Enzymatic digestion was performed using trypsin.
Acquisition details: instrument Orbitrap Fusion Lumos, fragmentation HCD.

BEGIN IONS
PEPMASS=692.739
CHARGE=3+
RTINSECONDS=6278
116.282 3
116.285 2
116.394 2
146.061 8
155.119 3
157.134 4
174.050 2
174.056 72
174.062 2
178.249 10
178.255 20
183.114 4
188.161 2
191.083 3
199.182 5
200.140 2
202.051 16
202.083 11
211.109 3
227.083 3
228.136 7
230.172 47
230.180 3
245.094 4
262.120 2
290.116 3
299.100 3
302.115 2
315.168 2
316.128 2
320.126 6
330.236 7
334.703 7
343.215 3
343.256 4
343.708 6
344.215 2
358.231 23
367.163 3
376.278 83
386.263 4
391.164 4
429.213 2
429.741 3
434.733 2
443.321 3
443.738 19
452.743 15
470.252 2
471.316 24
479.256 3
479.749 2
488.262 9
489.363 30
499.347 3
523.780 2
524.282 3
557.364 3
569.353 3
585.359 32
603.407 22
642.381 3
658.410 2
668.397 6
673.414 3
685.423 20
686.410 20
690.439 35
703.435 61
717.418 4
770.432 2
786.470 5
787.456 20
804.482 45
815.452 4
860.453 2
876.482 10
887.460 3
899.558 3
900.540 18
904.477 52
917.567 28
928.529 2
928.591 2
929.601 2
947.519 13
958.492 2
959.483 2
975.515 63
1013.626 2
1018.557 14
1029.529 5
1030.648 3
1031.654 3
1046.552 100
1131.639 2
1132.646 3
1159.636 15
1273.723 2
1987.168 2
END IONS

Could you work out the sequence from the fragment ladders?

In neutral form, the 3+ precursor at m/z 692.739 has a mass of 2075.195 Da.

y ions, from the C-terminus, starting at water plus a proton (19.018):
y1 376.278: +357.260 = K(+229.16)
y2 489.363: +113.085 = L/I
y3 603.407: +114.044 = N
y4 690.439: +87.032 = S
y5 804.482: +114.043 = N
y6 917.567: +113.085 = L/I
y7 1030.648: +113.081 = L/I
Subtract the last y ion from the whole peptide (MH+): 1045.55 = an unread stretch

b ladder (N-terminus first), start = proton (1.007):
b1 358.231: +357.224 = Q with the terminal +229.16
b2 471.316: +113.085 = L/I
b3 585.359: +114.043 = N
b4 686.410: +101.051 = T
b ion 904.477: +218.067 = a gap that may be A + M(+15.99), or M + S (this step gives no order)
b ion 975.515: +71.038 = A
b ion 1046.552: +71.037 = A
b ion 1159.636: +113.084 = L/I

Together the steps give (+229.16)-QLNT(218.067 Da)AALLNSNLK(+229.16), with each open stretch written as its mass. L stands for leucine or isoleucine, which have the same mass.

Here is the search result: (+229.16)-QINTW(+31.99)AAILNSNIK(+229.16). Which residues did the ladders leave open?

W(+31.99) accounts for the 218.067 gap (calc. 218.069).
Total: 2075.178 Da calculated, 2075.195 Da from the precursor.

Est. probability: 0.90
What each peak is: 200.14 (internal IN-CO), 202.08 (internal NS), 228.14 (internal IN), 230.17 (intact tag), 262.12 (internal W(+31.99)A-CO), 290.12 (internal W(+31.99)A), 302.12 (internal TW(+31.99)-H2O), 315.17 (internal LNS), 316.13 (internal NSN), 320.13 (internal TW(+31.99)), 330.24 (a1+), 358.23 (b1+), 376.28 (y1+), 391.16 (internal TW(+31.99)A), 429.21 (internal LNSN), 443.32 (a2+), 471.32 (b2+), 489.36 (y2+), 557.36 (a3+), 585.36 (b3+), 603.41 (y3+), 658.41 (a4+), 668.40 (b4-H2O+), 673.41 (y4-NH3+), 686.41 (b4+), 690.44 (y4+), 786.47 (y5-H2O+), 787.46 (y5-NH3+), 804.48 (y5+), 876.48 (a5+), 887.46 (b5-NH3+), 899.56 (y6-H2O+), 900.54 (y6-NH3+), 904.48 (b5+), 917.57 (y6+), 947.52 (a6+), 958.49 (b6-NH3+), 975.52 (b6+), 1013.63 (y7-NH3+), 1018.56 (a7+), 1029.53 (b7-NH3+), 1030.65 (y7+), 1031.65 (y7+ M+1), 1046.55 (b7+), 1131.64 (a8+), 1132.65 (a8+ M+1), 1159.64 (b8+)